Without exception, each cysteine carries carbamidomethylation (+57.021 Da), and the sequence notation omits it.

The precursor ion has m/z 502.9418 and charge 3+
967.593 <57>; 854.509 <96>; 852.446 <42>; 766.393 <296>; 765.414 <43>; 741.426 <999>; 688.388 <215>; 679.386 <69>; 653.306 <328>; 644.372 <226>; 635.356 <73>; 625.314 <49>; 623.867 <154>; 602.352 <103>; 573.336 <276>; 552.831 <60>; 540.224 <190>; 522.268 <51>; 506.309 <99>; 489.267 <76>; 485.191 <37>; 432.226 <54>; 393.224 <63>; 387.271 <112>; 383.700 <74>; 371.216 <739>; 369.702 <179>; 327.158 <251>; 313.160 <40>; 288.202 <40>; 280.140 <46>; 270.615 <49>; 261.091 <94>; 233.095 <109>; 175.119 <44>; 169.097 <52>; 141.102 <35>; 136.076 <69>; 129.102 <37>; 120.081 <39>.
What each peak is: 175.12 (y1), 288.20 (y2), 387.27 (y3), 573.34 (y5), 644.37 (y6), 741.43 (y7), 371.22 (y7++), 854.51 (y8), 967.59 (y9), 552.83 (y10++), 623.87 (y12++), 688.39 (y13++), 261.09 (b2), 540.22 (b5), 270.62 (b5++), 653.31 (b6), 327.16 (b6++), 766.39 (b7), 383.70 (b7++), 432.23 (b8++), 679.39 (y13-H2O++), 233.10 (a2), 625.31 (a6), 141.10 (int(PA-CO)), 169.10 (int(PA)), 280.14 (int(AAH)), 393.22 (int(AAHL))
Sequence: MEAAHLLPAADVLR
How sure: 0.99
Mods: none | Chemical formula: C66H111N19O19S | Theoretical neutral mass: 1505.8024 Da | Precursor error: +0.8 ppm

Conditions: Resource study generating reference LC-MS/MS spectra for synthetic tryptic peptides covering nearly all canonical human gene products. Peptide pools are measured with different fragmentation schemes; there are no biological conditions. Peptide fragmentation: HCD. Source: synthetic peptides.